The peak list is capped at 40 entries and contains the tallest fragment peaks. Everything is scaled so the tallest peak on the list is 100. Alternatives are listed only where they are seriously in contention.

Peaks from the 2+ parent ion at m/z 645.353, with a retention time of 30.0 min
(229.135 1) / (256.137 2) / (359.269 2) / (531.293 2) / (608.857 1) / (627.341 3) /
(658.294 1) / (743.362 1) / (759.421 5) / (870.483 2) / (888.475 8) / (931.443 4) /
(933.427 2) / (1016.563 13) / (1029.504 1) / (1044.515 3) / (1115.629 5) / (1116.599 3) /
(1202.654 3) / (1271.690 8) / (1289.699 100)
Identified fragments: 359.269 y3+ +LVK | 759.421 y7+ | 888.475 y8+ +E | 1016.563 y9+ +K | 1115.629 y10+ +V | 1202.654 y11+ +S | 931.443 b9+ | 1044.515 b10+ +L | 1289.699 p+
Top hit: SSVKEDLGDLVK (99%)
Explained intensity: 84%
Cleavages seen: 7 of 11
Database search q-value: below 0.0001
Protein match: Sugar (Glycoside-Pentoside-Hexuronide) transporter (SAMN05444388_12213, A0A1M5W2C2)
Species: Flavobacterium johnsoniae
Precursor neutral mass: 1288.691 Da

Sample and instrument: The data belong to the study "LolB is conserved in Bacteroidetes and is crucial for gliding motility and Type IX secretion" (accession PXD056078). The sample under study is from Flavobacterium johnsoniae. Enzyme: trypsin. MS used: timsTOF Pro.